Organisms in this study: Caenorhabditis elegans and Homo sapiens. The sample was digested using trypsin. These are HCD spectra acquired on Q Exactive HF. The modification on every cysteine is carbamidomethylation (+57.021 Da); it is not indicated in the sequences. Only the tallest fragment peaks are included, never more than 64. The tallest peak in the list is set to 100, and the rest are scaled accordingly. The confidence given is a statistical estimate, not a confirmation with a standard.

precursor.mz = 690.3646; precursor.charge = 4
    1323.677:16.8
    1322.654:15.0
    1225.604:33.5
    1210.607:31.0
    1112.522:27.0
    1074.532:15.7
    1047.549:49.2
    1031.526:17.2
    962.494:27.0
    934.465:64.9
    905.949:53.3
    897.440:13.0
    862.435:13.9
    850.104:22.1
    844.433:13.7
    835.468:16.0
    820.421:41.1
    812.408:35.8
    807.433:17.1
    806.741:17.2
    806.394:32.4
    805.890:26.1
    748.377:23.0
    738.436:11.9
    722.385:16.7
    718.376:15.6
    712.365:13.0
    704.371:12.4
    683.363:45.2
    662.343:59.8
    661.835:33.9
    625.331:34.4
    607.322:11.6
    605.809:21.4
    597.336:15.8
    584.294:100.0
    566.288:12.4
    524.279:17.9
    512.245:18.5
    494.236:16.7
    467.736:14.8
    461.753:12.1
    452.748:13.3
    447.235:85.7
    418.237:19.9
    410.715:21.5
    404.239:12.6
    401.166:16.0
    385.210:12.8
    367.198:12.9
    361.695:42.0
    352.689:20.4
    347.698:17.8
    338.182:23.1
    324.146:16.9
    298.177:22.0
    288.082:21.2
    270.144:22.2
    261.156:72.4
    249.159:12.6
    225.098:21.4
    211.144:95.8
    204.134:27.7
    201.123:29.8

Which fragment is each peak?
204.134 (y2 +GK); 261.156 (y3 +G); 447.235 (y4 +W); 584.294 (y5 +H); 683.363 (y6 +V); 820.421 (y7 +H); 410.715 (y7²⁺); 934.465 (y8 +N); 467.736 (y8²⁺); 1047.549 (y9 +L); 524.279 (y9²⁺); 1210.607 (y10 +Y); 605.809 (y10²⁺); 748.377 (y13²⁺ +GDL); 805.890 (y14²⁺ +D); 862.435 (y15²⁺ +I); 905.949 (y16²⁺ +S); 962.494 (y17²⁺ +L); 1074.532 (y19²⁺ +SH); 812.408 (y22³⁺ +SSI); 850.104 (y23³⁺ +L); 211.144 (b2 +LP); 835.468 (b8); 418.237 (b8²⁺); 718.376 (b14²⁺); 897.440 (y16-NH3²⁺); 201.123 (internal LS); 225.098 (internal SH); 288.082 (internal DGD); 298.177 (internal PLS); 324.146 (internal HW); 338.182 (internal ISH); 385.210 (internal PLSS); 401.166 (internal IDGD); 806.394 (y14²⁺ isotope)

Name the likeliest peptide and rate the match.
1. LPLSSISHLSIDGDLYLNHVHWGGK | 99%

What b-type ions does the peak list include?
b2, b8 and b14.

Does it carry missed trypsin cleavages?
Zero missed sites.

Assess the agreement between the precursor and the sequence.
Calc. m/z 690.3632, error +2.0 ppm.

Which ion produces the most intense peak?
The ion observed at m/z 584.294 is y5. It represents the last 5 residues (HWGGK), charge 1+.